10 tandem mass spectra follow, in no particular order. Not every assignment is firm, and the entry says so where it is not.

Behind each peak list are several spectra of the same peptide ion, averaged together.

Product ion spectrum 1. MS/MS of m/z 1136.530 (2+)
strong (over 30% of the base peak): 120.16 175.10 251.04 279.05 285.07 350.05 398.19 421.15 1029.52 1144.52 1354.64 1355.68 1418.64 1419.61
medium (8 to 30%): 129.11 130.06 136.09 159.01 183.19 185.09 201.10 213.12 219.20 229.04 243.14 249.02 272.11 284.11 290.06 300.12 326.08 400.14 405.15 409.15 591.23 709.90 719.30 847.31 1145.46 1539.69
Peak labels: y1 at 175.10 | y3 at 405.15 | y4 at 591.23 | y5 at 719.30 | y6 at 847.31 | y11 at 1418.64 | y11^2 at 709.90 | b2 at 279.05 | b3 at 350.05 | b4 at 421.15 | a2 at 251.04 | imm. F at 120.16 | imm. W at 159.01 | y11 M+1 at 1419.61
Candidates, best first:
1. MFAAFTGQPLDM[Oxidation]VQQWTER, probability 99%

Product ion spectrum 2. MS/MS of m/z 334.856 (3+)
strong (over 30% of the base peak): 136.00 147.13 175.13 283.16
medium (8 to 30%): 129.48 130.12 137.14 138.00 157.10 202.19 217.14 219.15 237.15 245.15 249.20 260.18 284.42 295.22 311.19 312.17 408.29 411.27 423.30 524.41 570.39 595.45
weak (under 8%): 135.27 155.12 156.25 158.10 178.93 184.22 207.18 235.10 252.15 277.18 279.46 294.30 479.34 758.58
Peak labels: y1 at 175.13 | y2 at 312.17 | y3 at 411.27 | y4 at 524.41 | y5 at 595.45 | y6 at 758.58 | b2 at 245.15 | b3 at 408.29 | b4 at 479.34 | y2-17 at 295.22 | a2 at 217.14 | imm. Y at 136.00
Candidates, best first:
1. PFYAIVHR, probability 99%

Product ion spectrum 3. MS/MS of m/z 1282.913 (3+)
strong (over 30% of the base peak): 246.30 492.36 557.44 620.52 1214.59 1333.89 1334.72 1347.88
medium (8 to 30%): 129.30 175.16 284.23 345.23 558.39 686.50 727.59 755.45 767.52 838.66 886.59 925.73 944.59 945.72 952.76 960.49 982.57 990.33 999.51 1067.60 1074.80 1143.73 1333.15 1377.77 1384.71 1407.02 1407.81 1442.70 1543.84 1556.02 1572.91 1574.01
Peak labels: y1 at 175.16 | y2 at 246.30 | y3 at 345.23 | y4 at 492.36 | y5 at 620.52 | y6 at 767.52 | y7 at 838.66 | y8 at 952.76 | y9 at 1067.60 | y10 at 1214.59 | y12 at 1384.71 | b8 at 886.59 | b9 at 999.51 | b9-17 at 982.57
Candidates, best first:
1. LVSLSEQELVDC[Carbamidomethyl]DVSGVDQGC[Carbamidomethyl]DGGLM[Oxidation]DNAFQFVAR, probability 90%

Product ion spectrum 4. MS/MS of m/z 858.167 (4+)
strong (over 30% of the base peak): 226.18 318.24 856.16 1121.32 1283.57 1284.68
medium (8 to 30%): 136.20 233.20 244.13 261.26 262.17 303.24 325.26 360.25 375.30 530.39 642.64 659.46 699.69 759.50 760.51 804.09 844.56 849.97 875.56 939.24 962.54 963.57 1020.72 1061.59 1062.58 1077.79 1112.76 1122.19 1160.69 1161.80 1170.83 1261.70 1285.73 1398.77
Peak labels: y3 at 360.25 | y5 at 530.39 | y6 at 659.46 | y8 at 875.56 | y9 at 962.54 | y10 at 1061.59 | y11 at 1160.69 | y12 at 1261.70 | y13 at 1398.77 | y15^2 at 804.09 | y18^2 at 939.24 | y19^2 at 1020.72 | y21^2 at 1121.32 | y24^2 at 1283.57 | y24^3 at 856.16 | b2 at 261.26 | b3 at 375.30 | y16-18^2 at 844.56 | y21-18^2 at 1112.76 | a2 at 233.20 | imm. Y at 136.20 | y9 M+1 at 963.57 | y10 M+1 at 1062.58
Candidates, best first:
1. LFNFNEVPQVSN[Deamidated]YGNVHAHTVVSSEEAVANR, probability 40%
2. LFNFNEVPQVSNYGN[Deamidated]VHAHTVVSSEEAVANR, probability 35%
3. LFNFNEVPQ[Deamidated]VSNYGNVHAHTVVSSEEAVANR, probability 15%
4. LFNFN[Deamidated]EVPQVSNYGNVHAHTVVSSEEAVANR, probability 5%
The fragments leave the site open.

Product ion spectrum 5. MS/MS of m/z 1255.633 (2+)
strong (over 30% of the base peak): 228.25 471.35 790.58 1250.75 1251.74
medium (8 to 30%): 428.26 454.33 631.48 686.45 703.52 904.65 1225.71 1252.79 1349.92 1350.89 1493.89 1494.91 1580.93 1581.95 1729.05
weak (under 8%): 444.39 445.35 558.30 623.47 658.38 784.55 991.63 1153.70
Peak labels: y4 at 471.35 | y6 at 703.52 | y7 at 790.58 | y10 at 1153.70 | y11 at 1250.75 | y12 at 1349.92 | y14 at 1493.89 | y15 at 1580.93 | b2 at 228.25 | y4-17 at 454.33 | y6-17 at 686.45 | y11 M+1 at 1251.74 | y12 M+1 at 1350.89 | y14 M+1 at 1494.91 | y15 M+1 at 1581.95
Candidates, best first:
1. LNLAENQFSGSVPYSISTMPNIK, probability 90%

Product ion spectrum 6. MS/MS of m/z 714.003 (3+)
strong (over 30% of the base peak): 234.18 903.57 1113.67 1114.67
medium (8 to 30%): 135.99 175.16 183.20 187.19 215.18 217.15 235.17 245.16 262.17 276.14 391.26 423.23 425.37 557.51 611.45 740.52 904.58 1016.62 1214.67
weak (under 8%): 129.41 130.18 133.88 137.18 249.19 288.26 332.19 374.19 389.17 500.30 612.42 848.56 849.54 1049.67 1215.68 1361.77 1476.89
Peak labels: y1 at 175.16 | y2 at 288.26 | y3 at 425.37 | y4 at 611.45 | y5 at 740.52 | y6 at 903.57 | y7 at 1016.62 | y8 at 1113.67 | y8^2 at 557.51 | y9 at 1214.67 | y10 at 1361.77 | y11 at 1476.89 | b2 at 262.17 | b3 at 391.26 | b2-17 at 245.16 | b3-17 at 374.19 | b13-18^2 at 849.54 | a2 at 234.18 | y4 M+1 at 612.42 | y6 M+1 at 904.58 | y8 M+1 at 1114.67 | y9 M+1 at 1215.68
Candidates, best first:
1. NFELC[Carbamidomethyl]DFTPIYEWHLR, probability 99%

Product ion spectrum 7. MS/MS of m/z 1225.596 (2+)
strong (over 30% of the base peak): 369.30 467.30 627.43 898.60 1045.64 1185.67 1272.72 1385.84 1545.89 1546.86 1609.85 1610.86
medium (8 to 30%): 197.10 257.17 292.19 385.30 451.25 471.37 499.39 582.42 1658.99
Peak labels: y3 at 369.30 | y8 at 898.60 | y9 at 1045.64 | y14 at 1609.85 | b5 at 499.39 | b6 at 627.43 | a5 at 471.37 | y14 M+1 at 1610.86
Candidates, best first:
1. LEQAGQTIC[Carbamidomethyl]ISGFM[Oxidation]AFDVPPPR, probability 90%

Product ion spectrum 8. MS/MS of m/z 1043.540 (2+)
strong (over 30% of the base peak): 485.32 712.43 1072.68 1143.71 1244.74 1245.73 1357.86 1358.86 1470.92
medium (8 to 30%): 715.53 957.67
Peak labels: y6 at 715.53 | y8 at 957.67 | y9 at 1072.68 | y10 at 1143.71 | y11 at 1244.74 | y12 at 1357.86 | y13 at 1470.92 | b5 at 485.32 | b7-17 at 712.43 | y11 M+1 at 1245.73 | y12 M+1 at 1358.86
Candidates, best first:
1. NPSADMLLTADELNVELIK, probability 90%

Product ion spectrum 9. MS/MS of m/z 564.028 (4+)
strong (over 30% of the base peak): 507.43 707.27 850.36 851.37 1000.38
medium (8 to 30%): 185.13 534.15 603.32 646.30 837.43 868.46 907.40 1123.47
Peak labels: y3^2 at 185.13 | y6 at 707.27 | y8 at 907.40 | y10 at 1123.47 | y14^3 at 507.43 | b5 at 534.15 | y18-18^3 or y18-17^3 at 646.30
Candidates, best first:
1. LGESFISPPTTSESINHSHGR, probability 90%

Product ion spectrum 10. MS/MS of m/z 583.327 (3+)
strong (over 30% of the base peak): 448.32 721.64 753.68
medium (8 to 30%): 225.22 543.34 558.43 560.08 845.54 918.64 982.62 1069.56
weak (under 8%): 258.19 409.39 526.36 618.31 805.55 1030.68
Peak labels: y4 at 448.32 | y7 at 845.54 | y8 at 982.62 | y9 at 1069.56 | y13^2 at 753.68 | y5-18 at 543.34 | y9-18^2 at 526.36 | b2-18 at 225.22
Candidates, best first:
1. NKPIILSHHM[Oxidation]LPGFK, probability 90%

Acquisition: In terms of species, the sample is from Zea mays. The data were collected using HCD fragmentation. Fragment m/z values are accurate only to about 0.5.